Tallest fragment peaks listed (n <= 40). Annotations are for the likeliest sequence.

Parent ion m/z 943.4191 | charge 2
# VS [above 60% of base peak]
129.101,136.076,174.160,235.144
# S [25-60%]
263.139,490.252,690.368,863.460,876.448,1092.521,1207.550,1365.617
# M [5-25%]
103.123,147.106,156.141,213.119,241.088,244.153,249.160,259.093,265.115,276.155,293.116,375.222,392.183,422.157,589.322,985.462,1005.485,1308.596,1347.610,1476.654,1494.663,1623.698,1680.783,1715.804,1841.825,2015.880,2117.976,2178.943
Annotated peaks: y2 +EK (276.155) | y3 +V (375.222) | y4 +D (490.252) | y5 +V (589.322) | y6 +T (690.368) | y7 +W (876.448) | y8 +E (1005.485) | y9 +S (1092.521) | y10 +D (1207.550) | y11 +T (1308.596) | y12 +G (1365.617) | y13 +E (1494.663) | y14 +E (1623.698) | b2 +VY (263.139) | b3 +E (392.183) | y1-H2O (129.101) | y12-H2O (1347.610) | y13-H2O (1476.654) | a2 (235.144) | internal EE (259.093) | internal YE (293.116) | internal YEE (422.157) | immonium Y (136.076)
Sequence: VYEEGTDSEWTVDVEK - 99%
Theoretical neutral mass: 1884.8265 Da
Error: -1.5 ppm
Backbone bonds with an ion: 13 of 15
Precursor neutral mass: 1884.824 Da
Termini: one end was not made by the enzyme
Order not shown by the fragments: V1-Y2, E15-K16

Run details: Peptides were generated by digestion with trypsin.